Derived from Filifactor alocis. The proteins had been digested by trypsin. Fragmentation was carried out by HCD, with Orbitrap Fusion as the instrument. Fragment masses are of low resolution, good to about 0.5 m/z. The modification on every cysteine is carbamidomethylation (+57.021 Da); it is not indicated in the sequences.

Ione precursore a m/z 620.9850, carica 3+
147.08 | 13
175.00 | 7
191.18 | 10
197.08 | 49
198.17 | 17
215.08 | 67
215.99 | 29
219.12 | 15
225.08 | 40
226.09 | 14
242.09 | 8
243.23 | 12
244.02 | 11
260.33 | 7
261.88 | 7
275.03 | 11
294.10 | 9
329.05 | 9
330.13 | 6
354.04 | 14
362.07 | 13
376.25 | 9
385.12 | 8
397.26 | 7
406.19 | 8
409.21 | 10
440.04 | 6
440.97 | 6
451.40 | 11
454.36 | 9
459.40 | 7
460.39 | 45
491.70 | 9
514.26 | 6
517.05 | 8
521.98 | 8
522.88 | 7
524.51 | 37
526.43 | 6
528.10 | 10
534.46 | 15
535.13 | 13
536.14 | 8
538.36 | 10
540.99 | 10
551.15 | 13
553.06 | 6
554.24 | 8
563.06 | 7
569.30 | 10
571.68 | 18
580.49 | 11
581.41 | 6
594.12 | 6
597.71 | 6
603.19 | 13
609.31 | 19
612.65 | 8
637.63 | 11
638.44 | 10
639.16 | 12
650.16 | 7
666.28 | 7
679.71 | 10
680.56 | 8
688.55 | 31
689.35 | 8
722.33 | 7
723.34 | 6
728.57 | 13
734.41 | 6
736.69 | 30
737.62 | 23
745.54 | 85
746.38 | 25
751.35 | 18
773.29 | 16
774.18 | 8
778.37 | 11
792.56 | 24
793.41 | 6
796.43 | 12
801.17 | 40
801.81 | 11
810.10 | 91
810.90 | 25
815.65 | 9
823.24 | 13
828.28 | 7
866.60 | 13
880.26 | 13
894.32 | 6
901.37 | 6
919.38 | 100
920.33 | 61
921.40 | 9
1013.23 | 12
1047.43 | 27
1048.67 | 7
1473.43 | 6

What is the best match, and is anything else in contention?
ELENTNIKPATDEMKK
Confidence: 99%

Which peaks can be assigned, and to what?
y1 +K	147.08
y2 +K	275.03
y3 +M	406.19
y4 +E	535.13
y5 +D	650.16
y6 +T	751.35
y6^2+	376.25
y8 +PA	919.38
y8^2+	460.39
y9 +K	1047.43
y9^2+	524.51
y12^2+ +TNI	688.55
y12^3+	459.40
y13^2+ +N	745.54
y14^2+ +E	810.10
y15^2+ +L	866.60
b2 +EL	243.23
b13^2+	728.57
y6-17	734.41
y8-18	901.37
b2-18	225.08
b3-18	354.04
b5-18	569.30
a2	215.08
y8 iso1	920.33

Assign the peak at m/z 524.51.
Ion: y9^2+. m/z: 524.51. Corresponds to the last 9 residues (KPATDEMKK), charge 2+.

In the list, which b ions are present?
b2 and b13.

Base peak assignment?
Ion y8 is the peak at m/z 919.38: the last 8 residues (PATDEMKK), charge 1+.

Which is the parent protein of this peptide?
Poly(3-hydroxyalkanoate) polymerase subunit PhaE (phaE, D6GU10), residues 130 to 145.